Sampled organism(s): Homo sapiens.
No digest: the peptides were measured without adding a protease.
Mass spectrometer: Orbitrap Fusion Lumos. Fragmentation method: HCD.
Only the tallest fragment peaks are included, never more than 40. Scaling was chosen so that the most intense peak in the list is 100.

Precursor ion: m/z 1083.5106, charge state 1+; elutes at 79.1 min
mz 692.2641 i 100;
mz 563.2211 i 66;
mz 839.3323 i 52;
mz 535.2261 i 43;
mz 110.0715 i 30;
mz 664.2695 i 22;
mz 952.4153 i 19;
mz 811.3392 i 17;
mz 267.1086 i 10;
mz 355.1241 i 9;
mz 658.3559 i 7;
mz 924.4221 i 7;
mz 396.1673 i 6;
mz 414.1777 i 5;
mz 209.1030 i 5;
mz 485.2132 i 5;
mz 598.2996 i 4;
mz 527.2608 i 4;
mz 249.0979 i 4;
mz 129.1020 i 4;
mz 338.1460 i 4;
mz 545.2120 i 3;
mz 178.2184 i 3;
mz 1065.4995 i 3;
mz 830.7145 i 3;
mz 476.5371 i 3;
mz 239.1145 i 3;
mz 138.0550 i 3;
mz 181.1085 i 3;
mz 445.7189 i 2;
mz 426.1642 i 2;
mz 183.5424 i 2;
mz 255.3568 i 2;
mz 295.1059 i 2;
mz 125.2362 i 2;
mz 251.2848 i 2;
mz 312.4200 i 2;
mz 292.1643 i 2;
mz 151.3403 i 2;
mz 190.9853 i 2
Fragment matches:
- 692.2641: b6
- 563.2211: b5
- 839.3323: b7
- 535.2261: a5
- 110.0715: Imm-H
- 664.2695: a6
- 952.4153: b8
- 811.3392: a7
- 267.1086: internal-HE
- 355.1241: b3
- 658.3559: y5
- 924.4221: a8
- 396.1673: internal-HEF-H2O
- 414.1777: internal-HEF
- 209.1030: internal-AH
- 485.2132: internal-AHEF
- 527.2608: internal-HEFL
- 249.0979: internal-HE-H2O
- 338.1460: internal-AHE
- 545.2120: b5-H2O
- 1065.4995: parent-H2O
- 239.1145: internal-HE-CO
- 181.1085: internal-AH-CO
- 426.1642: b4
Possible sequences:
1. [-17.0265]-QQDAHEFLI (high)
Chemical formula: C49H70N12O16
Theoretical neutral mass: 1082.5033 Da
Error: +0.0 ppm
Share of listed intensity explained: 91%